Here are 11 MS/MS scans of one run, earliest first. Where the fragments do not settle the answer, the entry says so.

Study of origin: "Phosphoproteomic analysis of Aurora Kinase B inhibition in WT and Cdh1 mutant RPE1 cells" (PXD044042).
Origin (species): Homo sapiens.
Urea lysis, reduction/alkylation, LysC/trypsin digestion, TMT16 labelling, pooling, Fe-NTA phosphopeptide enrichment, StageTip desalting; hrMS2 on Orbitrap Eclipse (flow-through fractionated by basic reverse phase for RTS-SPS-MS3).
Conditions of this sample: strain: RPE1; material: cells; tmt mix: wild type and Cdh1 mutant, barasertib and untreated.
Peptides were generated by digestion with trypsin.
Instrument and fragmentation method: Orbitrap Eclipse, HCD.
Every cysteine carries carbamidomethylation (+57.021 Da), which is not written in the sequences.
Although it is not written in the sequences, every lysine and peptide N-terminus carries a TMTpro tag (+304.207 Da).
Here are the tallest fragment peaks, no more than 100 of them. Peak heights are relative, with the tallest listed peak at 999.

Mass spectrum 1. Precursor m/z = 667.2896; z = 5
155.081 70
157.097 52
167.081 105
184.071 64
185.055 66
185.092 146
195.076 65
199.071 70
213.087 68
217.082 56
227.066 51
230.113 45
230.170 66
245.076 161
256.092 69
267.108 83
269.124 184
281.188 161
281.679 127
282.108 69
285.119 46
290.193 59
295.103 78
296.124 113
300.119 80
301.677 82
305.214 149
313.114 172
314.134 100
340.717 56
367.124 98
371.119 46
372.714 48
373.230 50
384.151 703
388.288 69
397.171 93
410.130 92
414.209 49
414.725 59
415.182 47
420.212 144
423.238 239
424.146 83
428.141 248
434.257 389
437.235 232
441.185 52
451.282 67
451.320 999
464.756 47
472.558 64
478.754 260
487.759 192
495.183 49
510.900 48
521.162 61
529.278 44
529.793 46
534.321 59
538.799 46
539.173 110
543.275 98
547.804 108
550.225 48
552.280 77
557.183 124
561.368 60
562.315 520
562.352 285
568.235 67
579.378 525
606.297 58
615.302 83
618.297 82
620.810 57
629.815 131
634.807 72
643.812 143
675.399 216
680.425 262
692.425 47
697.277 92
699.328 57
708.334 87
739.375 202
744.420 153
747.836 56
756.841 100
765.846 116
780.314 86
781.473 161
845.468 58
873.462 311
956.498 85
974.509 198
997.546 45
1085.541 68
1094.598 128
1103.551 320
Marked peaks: 451.320 is y1 +K, 579.378 is y2 +Q, 290.193 is y2²⁺, 680.425 is y3 +T, 340.717 is y3²⁺, 781.473 is y4 +T, 997.546 is y6 +SE, 1094.598 is y7 +P, 547.804 is y7²⁺, 739.375 is y11²⁺, 434.257 is b1 +E, 562.315 is b2 +Q, 675.399 is b3 +L, 561.368 is y2-H2O, 562.352 is y2-NH3, 281.679 is y2-NH3²⁺, 538.799 is y7-H2O²⁺, 744.420 is b4-H3PO4, 873.462 is b5-H3PO4, 974.509 is b6-H3PO4, 1103.551 is b7-H3PO4, 534.321 is a2, 269.124 is internal PGN, 282.108 is internal DPS-H2O, 296.124 is internal PSE-H2O, 300.119 is internal DPS, 314.134 is internal PSE, 384.151 is internal PGND, 410.130 is internal LS(ph)E, 415.182 is internal PSET, 568.235 is internal PGNDPS, 305.214 is whole tag
Top candidate: EQLS(ph)ETEGS(ph)GEDEPGNDPSETTQK (98%)
Molecular formula: C117[13C]14H210N30[15N]4O62P2; Matched intensity: 53%; From protein: Ubiquitin carboxyl-terminal hydrolase 4 (USP4, Q13107); Organism: Homo sapiens; Observed mass: 3331.412 Da

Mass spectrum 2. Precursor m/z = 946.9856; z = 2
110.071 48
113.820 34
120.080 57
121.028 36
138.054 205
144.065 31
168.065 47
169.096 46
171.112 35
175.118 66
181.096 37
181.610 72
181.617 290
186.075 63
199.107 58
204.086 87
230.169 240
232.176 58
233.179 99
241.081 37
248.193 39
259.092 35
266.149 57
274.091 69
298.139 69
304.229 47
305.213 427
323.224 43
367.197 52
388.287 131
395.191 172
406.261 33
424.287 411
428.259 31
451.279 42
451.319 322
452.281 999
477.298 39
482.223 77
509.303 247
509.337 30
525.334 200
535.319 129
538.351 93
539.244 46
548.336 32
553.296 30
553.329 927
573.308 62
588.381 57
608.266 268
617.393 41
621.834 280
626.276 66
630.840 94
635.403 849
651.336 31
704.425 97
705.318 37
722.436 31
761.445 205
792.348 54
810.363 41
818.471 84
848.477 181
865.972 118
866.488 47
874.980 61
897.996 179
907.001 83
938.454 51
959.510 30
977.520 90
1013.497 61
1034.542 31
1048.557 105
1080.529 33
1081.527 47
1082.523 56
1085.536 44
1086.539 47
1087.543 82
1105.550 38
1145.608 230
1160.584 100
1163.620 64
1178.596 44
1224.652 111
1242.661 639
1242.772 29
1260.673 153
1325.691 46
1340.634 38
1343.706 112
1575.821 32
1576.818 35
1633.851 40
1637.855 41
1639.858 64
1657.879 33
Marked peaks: 451.319 is y1 +K, 538.351 is y2 +S, 635.403 is y3 +P, 1340.634 is y10, 452.281 is b1 +F, 553.329 is b2 +T, 818.471 is b5 +PPA, 1034.542 is b7 +ES, 617.393 is y3-H2O, 704.425 is y4-H3PO4, 761.445 is y5-H3PO4, 848.477 is y6-H3PO4, 977.520 is y7-H3PO4, 1048.557 is y8-H3PO4, 1145.608 is y9-H3PO4, 573.308 is y9-H3PO4²⁺, 1242.661 is y10-H3PO4, 621.834 is y10-H3PO4²⁺, 1343.706 is y11-H3PO4, 535.319 is b2-H2O, 1160.584 is b9-H3PO4, 424.287 is a1, 525.334 is a2, 897.996 is p-H3PO4²⁺, 169.096 is internal PA, 171.112 is internal TP-CO, 181.096 is internal TP-H2O, 199.107 is internal TP, 266.149 is internal PPA, 298.139 is internal PAE, 367.197 is internal TPPA, 395.191 is internal PPAE, 482.223 is internal PPAES, 539.244 is internal PPAESG, 120.080 is F immonium, 305.213 is whole tag
Top candidate: FTPPAESGS(ph)PSK (98%)
Molecular formula: C69[13C]14H132N15[15N]4O28P; Matched intensity: 63%; From protein: Ras-associated and pleckstrin homology domains-containing protein 1 (RAPH1, Q70E73); Organism: Homo sapiens; Observed mass: 1891.957 Da

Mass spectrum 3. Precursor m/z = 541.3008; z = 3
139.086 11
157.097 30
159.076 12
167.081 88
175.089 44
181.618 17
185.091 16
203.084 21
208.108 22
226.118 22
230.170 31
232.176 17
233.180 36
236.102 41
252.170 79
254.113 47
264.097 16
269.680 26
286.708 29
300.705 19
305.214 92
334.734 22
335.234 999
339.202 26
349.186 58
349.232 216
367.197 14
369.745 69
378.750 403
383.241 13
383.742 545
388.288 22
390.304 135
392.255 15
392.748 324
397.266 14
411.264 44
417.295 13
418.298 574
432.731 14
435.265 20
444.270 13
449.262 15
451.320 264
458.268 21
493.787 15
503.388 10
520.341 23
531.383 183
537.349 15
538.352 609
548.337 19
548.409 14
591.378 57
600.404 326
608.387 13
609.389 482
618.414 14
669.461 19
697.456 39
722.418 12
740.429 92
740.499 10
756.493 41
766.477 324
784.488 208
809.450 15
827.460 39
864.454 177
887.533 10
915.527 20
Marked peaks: 451.320 is y1 +K, 538.352 is y2 +S, 269.680 is y2²⁺, 609.389 is y3 +A, 740.429 is y4 +M, 827.460 is y5 +S, 418.298 is b1 +I, 531.383 is b2 +L, 520.341 is y2-H2O, 591.378 is y3-H2O, 722.418 is y4-H2O, 809.450 is y5-H2O, 600.404 is b3-H3PO4, 697.456 is b4-H3PO4, 784.488 is b5-H3PO4, 864.454 is b5-H2O, 915.527 is b6-H3PO4, 390.304 is a1, 503.388 is a2, 157.097 is internal PS-CO, 159.076 is internal AS, 167.081 is internal PS-H2O, 175.089 is internal MA-CO, 185.091 is internal PS, 203.084 is internal MA, 305.214 is whole tag
Top candidate: ILS(ph)PSMASK (99%)
Molecular formula: C56[13C]14H123N12[15N]4O22PS; Matched intensity: 49%; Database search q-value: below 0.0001; From protein: Transforming acidic coiled-coil-containing protein 3 (TACC3, Q9Y6A5); Organism: Homo sapiens; Observed mass: 1620.881 Da

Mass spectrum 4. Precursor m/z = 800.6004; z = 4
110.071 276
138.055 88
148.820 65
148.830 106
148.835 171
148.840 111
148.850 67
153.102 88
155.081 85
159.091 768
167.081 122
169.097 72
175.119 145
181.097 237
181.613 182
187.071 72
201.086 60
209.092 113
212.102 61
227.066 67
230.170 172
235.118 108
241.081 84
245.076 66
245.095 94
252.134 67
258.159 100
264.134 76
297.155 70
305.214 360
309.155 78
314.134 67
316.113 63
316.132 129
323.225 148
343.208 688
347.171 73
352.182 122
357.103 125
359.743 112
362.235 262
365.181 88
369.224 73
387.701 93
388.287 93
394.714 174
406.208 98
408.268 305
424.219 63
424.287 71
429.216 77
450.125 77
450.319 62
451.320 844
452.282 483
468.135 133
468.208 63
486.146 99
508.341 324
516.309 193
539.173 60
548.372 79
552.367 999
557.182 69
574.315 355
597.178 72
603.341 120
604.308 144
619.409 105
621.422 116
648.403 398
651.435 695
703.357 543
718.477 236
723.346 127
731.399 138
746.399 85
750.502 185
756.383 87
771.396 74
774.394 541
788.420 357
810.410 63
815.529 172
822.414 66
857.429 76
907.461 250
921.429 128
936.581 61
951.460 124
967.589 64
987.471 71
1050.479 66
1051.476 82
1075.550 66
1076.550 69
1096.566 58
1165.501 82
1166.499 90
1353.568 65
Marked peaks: 451.320 is y1 +K, 552.367 is y2 +T, 651.435 is y3 +V, 750.502 is y4 +V, 936.581 is y5 +W, 362.235 is b1 +G, 574.315 is b3 +PD, 703.357 is b4 +E, 774.394 is b5 +A, 921.429 is b6 +M(ox), 1050.479 is b7 +E, 1165.501 is b8 +D, 756.383 is b5-H2O, 857.429 is b6-CH4SO, 746.399 is a5, 316.113 is internal DEA, 159.091 is W immonium, 305.214 is whole tag, 1051.476 is b7 13C, 1166.499 is b8 13C
Top candidate: GPDEAM(ox)EDGEEGS(ph)DDEAEWVVTK (99%)
Molecular formula: C118[13C]14H202N27[15N]4O56PS; Matched intensity: 38%; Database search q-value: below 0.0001; From protein: EH domain-containing protein 2 (EHD2, Q9NZN4); Organism: Homo sapiens; Observed mass: 3198.372 Da

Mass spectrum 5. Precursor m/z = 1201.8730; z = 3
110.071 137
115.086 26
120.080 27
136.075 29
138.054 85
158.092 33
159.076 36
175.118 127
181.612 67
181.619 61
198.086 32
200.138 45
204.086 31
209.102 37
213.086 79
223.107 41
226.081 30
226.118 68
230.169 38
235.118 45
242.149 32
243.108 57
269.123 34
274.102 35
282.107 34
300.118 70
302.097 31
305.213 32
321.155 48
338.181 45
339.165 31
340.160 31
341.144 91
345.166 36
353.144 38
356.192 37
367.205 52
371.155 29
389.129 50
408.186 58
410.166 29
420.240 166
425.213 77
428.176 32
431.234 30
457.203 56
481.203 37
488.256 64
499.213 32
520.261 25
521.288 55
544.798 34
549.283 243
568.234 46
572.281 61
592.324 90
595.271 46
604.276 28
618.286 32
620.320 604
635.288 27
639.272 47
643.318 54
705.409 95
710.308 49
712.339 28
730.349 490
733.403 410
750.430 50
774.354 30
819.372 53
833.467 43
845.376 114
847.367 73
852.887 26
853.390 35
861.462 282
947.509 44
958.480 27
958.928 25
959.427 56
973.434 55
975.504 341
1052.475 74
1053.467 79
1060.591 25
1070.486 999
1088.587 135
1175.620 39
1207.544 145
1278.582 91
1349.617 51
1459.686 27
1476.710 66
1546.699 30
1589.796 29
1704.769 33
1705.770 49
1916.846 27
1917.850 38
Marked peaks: 175.118 is y1 +R, 338.181 is y2 +Y, 425.213 is y3 +S, 572.281 is y4 +F, 643.318 is y5 +A, 730.349 is y6 +S, 845.376 is y7 +D, 973.434 is y8 +Q, 1070.486 is y9 +P, 1207.544 is y10 +H, 604.276 is y10²⁺, 1278.582 is y11 +A, 1349.617 is y12 +A, 420.240 is b1 +D, 549.283 is b2 +E, 620.320 is b3 +A, 733.403 is b4 +L, 861.462 is b5 +Q, 975.504 is b6 +N, 1088.587 is b7 +I, 1175.620 is b8 +S, 1476.710 is b11 +ADD, 1589.796 is b12 +L, 158.092 is y1-NH3, 321.155 is y2-NH3, 408.186 is y3-NH3, 712.339 is y6-H2O, 1052.475 is y9-H2O, 1053.467 is y9-NH3, 595.271 is y10-H2O²⁺, 1546.699 is y14-H3PO4, 1704.769 is y16-H3PO4, 852.887 is y16-H3PO4²⁺, 1916.846 is y18-H3PO4, 958.928 is y18-H3PO4²⁺, 958.480 is b6-NH3, 1459.686 is b11-NH3, 521.288 is a2, 592.324 is a3, 705.409 is a4, 833.467 is a5, 947.509 is a6, 1060.591 is a7, 159.076 is internal SA, 209.102 is internal AH, 213.086 is internal PD, 226.118 is internal PQ, 235.118 is internal HP, 242.149 is internal LQ, 243.108 is internal QN, 274.102 is internal SAD, 282.107 is internal PDS-H2O, 300.118 is internal PDS, 302.097 is internal ADD, 341.144 is internal PQD, 356.192 is internal LQN, 371.155 is internal PDSA, 389.129 is internal SADD, 428.176 is internal PQDS, 499.213 is internal PQDSA, 110.071 is H immonium, 120.080 is F immonium, 136.075 is Y immonium, 305.213 is whole tag, 853.390 is y16-H3PO4²⁺ 13C, 959.427 is y18-H3PO4²⁺ 13C, 1705.770 is y16-H3PO4 13C, 1917.850 is y18-H3PO4 13C
Top candidate: DEALQNISADDLPDSAS(ph)QAAHPQDSAFSYR (75%); alternatively DEALQNISADDLPDS(ph)ASQAAHPQDSAFSYR (25%)
Same sequence; the site is what is uncertain.
From protein: GTPase-activating protein and VPS9 domain-containing protein 1 (GAPVD1, Q14C86); Organism: Homo sapiens; Observed mass: 3602.597 Da

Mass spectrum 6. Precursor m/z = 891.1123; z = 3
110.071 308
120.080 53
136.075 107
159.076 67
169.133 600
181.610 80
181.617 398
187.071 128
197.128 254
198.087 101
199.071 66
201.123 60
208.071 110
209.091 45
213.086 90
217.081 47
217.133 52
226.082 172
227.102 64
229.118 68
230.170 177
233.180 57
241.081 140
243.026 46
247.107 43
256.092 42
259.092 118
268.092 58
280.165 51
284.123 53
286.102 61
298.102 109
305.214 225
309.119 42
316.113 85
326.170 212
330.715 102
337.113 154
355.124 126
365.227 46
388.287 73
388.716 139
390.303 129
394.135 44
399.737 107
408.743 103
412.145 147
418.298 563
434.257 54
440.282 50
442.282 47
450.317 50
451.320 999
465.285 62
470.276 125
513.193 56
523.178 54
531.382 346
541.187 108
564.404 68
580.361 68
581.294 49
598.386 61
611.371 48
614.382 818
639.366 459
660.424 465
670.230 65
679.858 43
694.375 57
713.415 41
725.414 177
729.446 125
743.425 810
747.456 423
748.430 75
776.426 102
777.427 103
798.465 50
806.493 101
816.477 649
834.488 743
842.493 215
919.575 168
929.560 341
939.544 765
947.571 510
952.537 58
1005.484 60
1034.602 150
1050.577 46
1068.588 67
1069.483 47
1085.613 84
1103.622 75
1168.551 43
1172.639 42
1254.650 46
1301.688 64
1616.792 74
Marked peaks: 451.320 is y1 +K, 614.382 is y2 +Y, 743.425 is y3 +E, 842.493 is y4 +V, 939.544 is y5 +P, 470.276 is y5²⁺, 1068.588 is y6 +E, 1254.650 is y8 +GE, 418.298 is b1 +L, 531.382 is b2 +L, 660.424 is b3 +E, 747.456 is b4 +S, 834.488 is b5 +S, 947.571 is b6 +L, 1034.602 is b7 +S, 725.414 is y3-H2O, 1050.577 is y6-H2O, 729.446 is b4-H2O, 816.477 is b5-H2O, 929.560 is b6-H2O, 1103.622 is b8-H3PO4, 390.303 is a1, 806.493 is a5, 919.575 is a6, 159.076 is internal EG-CO, 169.133 is internal PV-CO, 187.071 is internal EG, 197.128 is internal PV, 199.071 is internal ES-H2O, 201.123 is internal SL, 209.091 is internal EP-H2O, 217.081 is internal ES, 227.102 is internal EP, 229.118 is internal VE, 241.081 is internal EE-H2O, 259.092 is internal EE, 298.102 is internal EGE-H2O, 316.113 is internal EGE, 326.170 is internal EPV, 136.075 is Y immonium, 305.214 is whole tag
Top candidate: LLESSLSS(ph)SEGEEPVEYK (60%); alternatively LLESSLSSS(ph)EGEEPVEYK (40%)
Same sequence; the site is what is uncertain.
From protein: Integrin alpha-5 (ITGA5, P08648); Organism: Homo sapiens; Observed mass: 2670.315 Da

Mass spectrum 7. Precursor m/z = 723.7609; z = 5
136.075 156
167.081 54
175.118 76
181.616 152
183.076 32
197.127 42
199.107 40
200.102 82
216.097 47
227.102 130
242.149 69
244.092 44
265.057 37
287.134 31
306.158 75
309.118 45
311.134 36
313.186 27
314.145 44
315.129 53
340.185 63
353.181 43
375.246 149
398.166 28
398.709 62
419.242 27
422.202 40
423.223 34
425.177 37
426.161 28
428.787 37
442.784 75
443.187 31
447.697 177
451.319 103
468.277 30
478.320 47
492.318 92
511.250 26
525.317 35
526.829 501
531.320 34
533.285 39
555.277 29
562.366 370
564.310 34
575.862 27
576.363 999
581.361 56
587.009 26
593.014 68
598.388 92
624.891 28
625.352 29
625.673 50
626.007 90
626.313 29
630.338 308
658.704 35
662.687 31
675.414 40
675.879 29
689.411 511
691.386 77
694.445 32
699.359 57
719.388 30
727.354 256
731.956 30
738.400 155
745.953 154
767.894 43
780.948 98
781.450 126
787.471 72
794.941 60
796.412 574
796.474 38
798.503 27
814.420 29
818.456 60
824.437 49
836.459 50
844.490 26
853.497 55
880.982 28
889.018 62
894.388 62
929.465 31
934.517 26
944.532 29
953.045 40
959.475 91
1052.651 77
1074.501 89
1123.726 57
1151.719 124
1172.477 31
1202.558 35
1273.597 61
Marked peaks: 175.118 is y1 +R, 306.158 is y2 +M, 419.242 is y3 +I, 533.285 is y4 +N, 630.338 is y5 +P, 894.388 is y7 +PS(ph), 447.697 is y7²⁺, 1172.477 is y9 +DY, 442.784 is b6²⁺, 492.318 is b7²⁺ +V, 625.352 is b9²⁺ +S(ph)V, 738.400 is b11²⁺ +PE, 794.941 is b12²⁺ +L, 699.359 is y6-H3PO4, 796.412 is y7-H3PO4, 398.709 is y7-H3PO4²⁺, 959.475 is y8-H3PO4, 1074.501 is y9-H3PO4, 1202.558 is y10-H3PO4, 1273.597 is y11-H3PO4, 1052.651 is b8-H3PO4, 526.829 is b8-H3PO4²⁺, 1151.719 is b9-H3PO4, 576.363 is b9-H3PO4²⁺, 624.891 is b10-H3PO4²⁺, 689.411 is b11-H3PO4²⁺, 745.953 is b12-H3PO4²⁺, 796.474 is b13-H3PO4²⁺, 836.459 is b13-H2O²⁺, 853.497 is b14-H3PO4²⁺, 889.018 is b15-H3PO4²⁺, 953.045 is b16-H3PO4²⁺, 197.127 is internal PV, 199.107 is internal PE-CO, 200.102 is internal AQ, 216.097 is internal TN, 227.102 is internal PE, 242.149 is internal QL, 244.092 is internal QD, 265.057 is internal PS(ph), 287.134 is internal TNA, 313.186 is internal AQL, 314.145 is internal NAQ, 315.129 is internal AQD, 340.185 is internal PEL, 443.187 is internal QAQD, 555.277 is internal PELTN, 626.313 is internal PELTNA, 136.075 is Y immonium
Top candidate: RPVVGAVS(ph)VPELTNAQLQAQDYPS(ph)PNIMR (98%)
Molecular formula: C145[13C]7H251N41[15N]2O52P2S; Matched intensity: 65%; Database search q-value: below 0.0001; From protein: Tyrosine-protein phosphatase non-receptor type 21 (PTPN21, Q16825); Organism: Homo sapiens; Observed mass: 3613.768 Da

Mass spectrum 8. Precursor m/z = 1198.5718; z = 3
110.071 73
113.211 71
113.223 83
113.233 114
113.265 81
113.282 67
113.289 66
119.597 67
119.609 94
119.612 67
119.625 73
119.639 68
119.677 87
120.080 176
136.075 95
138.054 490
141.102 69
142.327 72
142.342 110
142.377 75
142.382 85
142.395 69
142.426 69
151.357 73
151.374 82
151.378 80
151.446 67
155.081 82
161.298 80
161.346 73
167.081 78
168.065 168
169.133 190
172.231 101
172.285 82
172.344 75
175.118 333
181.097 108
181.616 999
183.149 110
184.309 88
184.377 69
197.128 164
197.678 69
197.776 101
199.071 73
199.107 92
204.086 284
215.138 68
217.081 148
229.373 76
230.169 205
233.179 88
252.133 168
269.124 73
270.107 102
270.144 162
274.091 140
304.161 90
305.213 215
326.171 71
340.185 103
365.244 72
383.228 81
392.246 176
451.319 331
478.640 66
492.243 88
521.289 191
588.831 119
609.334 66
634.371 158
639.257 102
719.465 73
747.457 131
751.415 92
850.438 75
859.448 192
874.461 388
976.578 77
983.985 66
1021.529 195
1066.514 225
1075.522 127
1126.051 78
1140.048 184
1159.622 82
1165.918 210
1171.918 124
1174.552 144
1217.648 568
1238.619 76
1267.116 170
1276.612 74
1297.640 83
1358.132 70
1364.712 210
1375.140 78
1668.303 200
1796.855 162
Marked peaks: 175.118 is y1 +R, 304.161 is y2 +E, 492.243 is y4 +TS, 874.461 is y8, 1021.529 is y9 +F, 1217.648 is y11 +PV, 609.334 is y11²⁺, 1364.712 is y12 +F, 392.246 is b1 +S, 521.289 is b2 +E, 634.371 is b3 +L, 747.457 is b4 +I, 588.831 is b8²⁺, 751.415 is b11²⁺ +PVE, 859.448 is b13²⁺ +TD, 1267.116 is y23-H3PO4²⁺, 1375.140 is y25-H3PO4²⁺, 1159.622 is b8-NH3, 850.438 is b13-H2O²⁺, 1066.514 is b17-H3PO4²⁺, 1140.048 is b18-H3PO4²⁺, 719.465 is a4, 1165.918 is p-H3PO4³⁺, 252.133 is internal PTA-H2O, 270.144 is internal PTA, 326.171 is internal PVE, 383.228 is internal PTAL, 120.080 is F immonium, 305.213 is whole tag
Top candidate: SELISEGRPVETDSES(ph)EFPVFPTALTSER (35%); alternatively SELISEGRPVETDS(ph)ESEFPVFPTALTSER (30%); alternatively SELISEGRPVET(ph)DSESEFPVFPTALTSER (20%)
Same sequence; the site is what is uncertain.
From protein: Rho GTPase-activating protein 21 (ARHGAP21, Q5T5U3); Organism: Homo sapiens; Observed mass: 3592.694 Da

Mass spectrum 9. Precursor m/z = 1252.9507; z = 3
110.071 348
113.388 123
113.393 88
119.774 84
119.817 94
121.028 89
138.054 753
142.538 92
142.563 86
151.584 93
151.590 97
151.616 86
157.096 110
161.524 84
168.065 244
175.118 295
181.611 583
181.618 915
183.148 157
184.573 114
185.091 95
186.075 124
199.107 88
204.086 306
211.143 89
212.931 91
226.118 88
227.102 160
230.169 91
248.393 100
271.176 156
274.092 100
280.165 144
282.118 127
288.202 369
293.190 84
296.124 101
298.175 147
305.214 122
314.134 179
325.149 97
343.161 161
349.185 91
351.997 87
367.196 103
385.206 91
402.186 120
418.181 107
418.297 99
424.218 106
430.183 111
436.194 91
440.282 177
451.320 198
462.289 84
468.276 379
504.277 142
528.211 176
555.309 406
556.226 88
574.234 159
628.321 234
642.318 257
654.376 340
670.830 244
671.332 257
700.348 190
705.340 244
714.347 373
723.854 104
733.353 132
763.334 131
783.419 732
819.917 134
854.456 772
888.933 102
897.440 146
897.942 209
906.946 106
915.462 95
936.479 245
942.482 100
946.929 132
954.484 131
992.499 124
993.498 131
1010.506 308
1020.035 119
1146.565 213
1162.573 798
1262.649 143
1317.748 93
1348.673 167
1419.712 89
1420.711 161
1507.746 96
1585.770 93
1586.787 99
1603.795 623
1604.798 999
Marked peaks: 175.118 is y1 +R, 288.202 is y2 +L, 504.277 is y4 +SE, 936.479 is y8, 1162.573 is y10 +PE, 1348.673 is y12 +SV, 1419.712 is y13 +A, 1603.795 is y15 +PS, 468.276 is b1 +Y, 555.309 is b2 +S, 654.376 is b3 +V, 783.419 is b4 +E, 854.456 is b5 +A, 271.176 is y2-NH3, 1010.506 is b7-H3PO4, 763.334 is b12-H2O²⁺, 440.282 is a1, 280.165 is internal SPL-H2O, 282.118 is internal HGS, 296.124 is internal PES-H2O, 298.175 is internal SPL, 314.134 is internal PES, 343.161 is internal PSAS, 385.206 is internal SPLS, 436.194 is internal PGHGS, 110.071 is H immonium, 305.214 is whole tag, 1604.798 is y15 13C
Top candidate: YSVEASS(ph)PGHGSPLSSLLPSASVPESMTISELR (70%); alternatively YSVEAS(ph)SPGHGSPLSSLLPSASVPESMTISELR (10%); alternatively YSVEASSPGHGS(ph)PLSSLLPSASVPESMTISELR (5%)
Same sequence; the site is what is uncertain.
From protein: Sorting nexin-29 (SNX29, Q8TEQ0); Organism: Homo sapiens; Observed mass: 3755.830 Da

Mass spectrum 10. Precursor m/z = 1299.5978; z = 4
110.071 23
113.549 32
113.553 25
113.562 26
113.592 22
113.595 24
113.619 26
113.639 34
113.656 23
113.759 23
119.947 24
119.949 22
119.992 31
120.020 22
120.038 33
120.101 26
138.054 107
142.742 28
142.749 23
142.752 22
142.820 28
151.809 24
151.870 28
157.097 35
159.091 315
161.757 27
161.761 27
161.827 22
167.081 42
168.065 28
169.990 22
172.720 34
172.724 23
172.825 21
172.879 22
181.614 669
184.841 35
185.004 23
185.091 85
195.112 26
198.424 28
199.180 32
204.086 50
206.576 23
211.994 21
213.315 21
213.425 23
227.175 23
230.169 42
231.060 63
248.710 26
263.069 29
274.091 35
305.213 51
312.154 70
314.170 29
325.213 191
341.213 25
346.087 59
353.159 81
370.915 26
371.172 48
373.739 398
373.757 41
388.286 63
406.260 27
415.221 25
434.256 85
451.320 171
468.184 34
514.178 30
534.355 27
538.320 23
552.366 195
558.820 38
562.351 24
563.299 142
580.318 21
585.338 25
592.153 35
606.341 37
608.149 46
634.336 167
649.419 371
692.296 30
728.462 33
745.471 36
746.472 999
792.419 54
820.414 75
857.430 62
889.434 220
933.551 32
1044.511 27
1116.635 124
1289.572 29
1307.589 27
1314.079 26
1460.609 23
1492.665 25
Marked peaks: 451.320 is y1 +K, 552.366 is y2 +T, 649.419 is y3 +P, 325.213 is y3²⁺, 746.472 is y4 +P, 373.739 is y4²⁺, 1116.635 is y7 +PSW, 558.820 is y7²⁺, 434.256 is b1 +E, 563.299 is b2 +E, 634.336 is b3 +A, 820.414 is b4 +W, 534.355 is y2-H2O, 728.462 is y4-H2O, 889.434 is b5-H3PO4, 406.260 is a1, 606.341 is a3, 792.419 is a4, 157.097 is internal PS-CO, 167.081 is internal PS-H2O, 185.091 is internal PS, 195.112 is internal PP, 199.180 is internal IL-CO, 227.175 is internal IL, 231.060 is internal DD, 263.069 is internal M(ox)D, 312.154 is internal PVD, 346.087 is internal DDD, 353.159 is internal PSW-H2O, 371.172 is internal PSW, 468.184 is internal SHEN, 538.320 is internal PVDIL, 110.071 is H immonium, 159.091 is W immonium, 305.213 is whole tag
Top candidate: EEAWS(ph)PGPLDSEDQQMASHENPVDILIM(ox)DDDDVPSWPPTK (40%); alternatively EEAWS(ph)PGPLDSEDQQM(ox)ASHENPVDILIMDDDDVPSWPPTK (40%); alternatively something unlisted (20%)
Same sequence; the site is what is uncertain.
Observed mass: 5194.362 Da

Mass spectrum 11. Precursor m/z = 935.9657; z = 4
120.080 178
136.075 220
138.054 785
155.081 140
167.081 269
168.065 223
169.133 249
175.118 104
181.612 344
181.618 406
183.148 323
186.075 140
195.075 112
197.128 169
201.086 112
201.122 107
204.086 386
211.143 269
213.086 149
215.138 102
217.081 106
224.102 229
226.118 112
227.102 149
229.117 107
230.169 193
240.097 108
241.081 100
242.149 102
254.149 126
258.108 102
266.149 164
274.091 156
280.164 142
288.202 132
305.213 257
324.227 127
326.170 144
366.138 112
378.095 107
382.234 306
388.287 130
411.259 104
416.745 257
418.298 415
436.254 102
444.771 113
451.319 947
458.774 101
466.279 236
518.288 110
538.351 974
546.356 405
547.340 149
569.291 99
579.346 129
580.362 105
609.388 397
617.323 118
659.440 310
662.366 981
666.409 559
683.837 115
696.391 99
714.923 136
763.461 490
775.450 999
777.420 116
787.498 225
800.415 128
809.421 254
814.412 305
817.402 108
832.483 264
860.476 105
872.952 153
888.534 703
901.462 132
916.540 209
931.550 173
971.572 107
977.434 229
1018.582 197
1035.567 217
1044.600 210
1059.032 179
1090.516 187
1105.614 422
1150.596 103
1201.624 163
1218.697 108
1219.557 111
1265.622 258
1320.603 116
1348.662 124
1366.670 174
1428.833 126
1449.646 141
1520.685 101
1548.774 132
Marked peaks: 451.319 is y1 +K, 538.351 is y2 +S, 609.388 is y3 +A, 666.409 is y4 +G, 763.461 is y5 +P, 382.234 is y5²⁺, 418.298 is b1 +L, 547.340 is b2 +E, 662.366 is b3 +D, 775.450 is b4 +I, 888.534 is b5 +L, 1035.567 is b6 +M(ox), 1150.596 is b7 +D, 1265.622 is b8 +D, 1366.670 is b9 +T, 832.483 is y6-H3PO4, 416.745 is y6-H3PO4²⁺, 931.550 is y7-H3PO4, 466.279 is y7-H3PO4²⁺, 1018.582 is y8-H3PO4, 1105.614 is y9-H3PO4, 1218.697 is y10-H3PO4, 1428.833 is y12-H3PO4, 714.923 is y12-H3PO4²⁺, 971.572 is b6-CH4SO, 1201.624 is b8-CH4SO, 1348.662 is b9-H2O, 1548.774 is b11-H3PO4, 155.081 is internal PG, 169.133 is internal PV-CO, 183.148 is internal PL-CO, 197.128 is internal PV, 201.122 is internal VT, 211.143 is internal PL, 213.086 is internal DP, 215.138 is internal TL, 217.081 is internal DT, 226.118 is internal PGA, 229.117 is internal DI, 254.149 is internal PVG, 324.227 is internal PLL, 326.170 is internal DPL, 378.095 is internal M(ox)DD, 411.259 is internal PLLS, 569.291 is internal PVGVTD, 305.213 is whole tag
Top candidate: LEDILM(ox)DDTLS(ph)PVGVTDPLLSSVS(ph)PGASK (99%)
Molecular formula: C144[13C]14H266N32[15N]4O60P2S; Matched intensity: 57%; From protein: Microphthalmia-associated transcription factor (MITF, O75030); Organism: Homo sapiens; Observed mass: 3739.834 Da